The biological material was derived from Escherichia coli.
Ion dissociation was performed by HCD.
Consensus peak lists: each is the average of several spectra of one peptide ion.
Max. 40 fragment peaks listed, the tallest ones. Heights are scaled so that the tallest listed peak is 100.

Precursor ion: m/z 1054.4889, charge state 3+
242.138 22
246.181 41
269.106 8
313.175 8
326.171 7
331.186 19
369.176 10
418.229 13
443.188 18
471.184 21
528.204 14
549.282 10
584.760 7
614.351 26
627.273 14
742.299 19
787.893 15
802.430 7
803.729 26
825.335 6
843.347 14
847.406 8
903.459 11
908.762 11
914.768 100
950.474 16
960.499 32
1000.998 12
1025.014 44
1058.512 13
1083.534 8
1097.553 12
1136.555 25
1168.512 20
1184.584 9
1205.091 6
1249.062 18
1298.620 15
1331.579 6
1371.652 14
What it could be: {"C[Carbamidomethyl]MKMAMHGVDTPIDYLNSHGTSTPVGDVK": "99%"}
PTMs: carbamidomethylation on C1
Monoisotopic mass: 3160.4450 Da
Matched intensity: 57%
Cleavages seen: 15 of 28
Protein: 3-oxoacyl-[acyl-carrier-protein] synthase 1 (fabB, P0A953)
Taxon: Escherichia coli
Order taken from the database: C1-K3, M4-M6, G8-V9, P12-D14, Y15-L16, G20-T21, S22-T23, P24-V25, G26-D27, V28-K29
Peak assignments:
| m/z | ion |
|---|---|
| 246.181 | y2+ |
| 326.171 | int. PID |
| 369.176 | int. PVGD |
| 418.229 | y4+ |
| 471.184 | int. MAMH |
| 549.282 | y11++ |
| 614.351 | y6+ |
| 787.893 | y15++ |
| 802.430 | y8+ |
| 914.768 | y26+++ |
| 950.474 | y18++ |
| 960.499 | y10+ |
| 1000.998 | y19++ |
| 1058.512 | y20++ |
| 1097.553 | y11+ |
| 1136.555 | y22++ |
| 1184.584 | y12+ |
| 1205.091 | y23++ |
| 1298.620 | y13+ |
| 1371.652 | y26++ |